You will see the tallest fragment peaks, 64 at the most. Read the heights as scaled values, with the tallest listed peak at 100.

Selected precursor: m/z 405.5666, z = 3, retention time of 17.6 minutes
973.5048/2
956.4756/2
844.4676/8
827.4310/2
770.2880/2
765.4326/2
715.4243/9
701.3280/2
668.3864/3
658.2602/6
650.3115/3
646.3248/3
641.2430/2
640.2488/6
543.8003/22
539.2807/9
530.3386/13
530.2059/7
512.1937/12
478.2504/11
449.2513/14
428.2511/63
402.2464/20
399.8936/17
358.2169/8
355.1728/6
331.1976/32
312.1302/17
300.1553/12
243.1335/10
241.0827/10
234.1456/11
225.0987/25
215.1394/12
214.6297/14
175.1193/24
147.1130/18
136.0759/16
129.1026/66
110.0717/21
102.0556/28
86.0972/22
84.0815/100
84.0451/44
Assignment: KLEEGQKNIR
Estimated confidence: firm, 99%
Mods: none; Error: +0.1 ppm; Matched intensity: 47%; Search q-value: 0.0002; From protein: Kinesin-like protein KIF20A (Kif20a, P97329); Location: 731-740
Fragment ions: 84.05: imm(E-H2O), 84.08: imm(K-NH3), 86.10: imm(L/I), 102.06: imm(E), 175.12: y1, 358.22: y6²⁺, 399.89: precursor-NH3³⁺, 402.25: y3, 478.25: y8-H2O²⁺, 530.34: y4, 539.28: b5-H2O, 543.80: y9²⁺, 715.42: y6, 827.43: y7-NH3, 844.47: y7, 956.48: y8-NH3, 973.50: y8

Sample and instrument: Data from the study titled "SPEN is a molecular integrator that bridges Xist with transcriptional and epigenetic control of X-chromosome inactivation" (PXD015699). The sample material stems from Mus musculus. Sample details: material: nuclear extract; extract: GFP-trap immunoprecipitate. Digested with trypsin. Instrument: Q Exactive HF-X; fragmentation: HCD.